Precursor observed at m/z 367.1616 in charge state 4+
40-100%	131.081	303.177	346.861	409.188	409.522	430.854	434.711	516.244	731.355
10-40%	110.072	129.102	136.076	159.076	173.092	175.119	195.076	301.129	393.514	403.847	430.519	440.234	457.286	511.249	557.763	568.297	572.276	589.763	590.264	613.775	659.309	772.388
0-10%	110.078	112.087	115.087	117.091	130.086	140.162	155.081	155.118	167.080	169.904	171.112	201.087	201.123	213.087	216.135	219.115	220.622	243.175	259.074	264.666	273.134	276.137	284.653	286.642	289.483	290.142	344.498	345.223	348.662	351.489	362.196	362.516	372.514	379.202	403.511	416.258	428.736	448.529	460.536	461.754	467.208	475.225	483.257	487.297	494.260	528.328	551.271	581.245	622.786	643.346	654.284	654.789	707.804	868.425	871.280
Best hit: SAEM[Oxidation]YHYQHQR, 99%
Mods: oxidation on M4 | Molecular formula: C62H88N20O20S | Monoisotopic mass: 1464.6204 Da | Precursor mass error: -2.1 ppm | Taxon: Homo sapiens | Precursor neutral mass: 1464.617 Da
Fragment ions: 110.072 (immonium H), 112.087 (immonium R-17), 131.081 (a2), 136.076 (immonium Y), 159.076 (b2), 173.092 (AE-28 internal), 175.119 (y1), 201.087 (AE internal), 220.622 (y3^2+), 273.134 (YH-28 internal), 276.137 (y4-17^2+), 284.653 (y4^2+), 290.142 (y6^3+), 301.129 (YH internal), 303.177 (y2), 344.498 (y7^3+), 393.514 (y8^3+), 434.711 (y6^2+), 440.234 (y3), 516.244 (y7^2+), 551.271 (y4-17), 557.763 (y8-64^2+), 568.297 (y4), 581.245 (y8-17^2+), 589.763 (y8^2+), 590.264 (y8^2+ isotope), 654.284 (y9^2+), 654.789 (y9^2+ isotope), 731.355 (y5), 868.425 (y6)

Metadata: Species sampled: Homo sapiens. The experiment used HCD for fragmentation.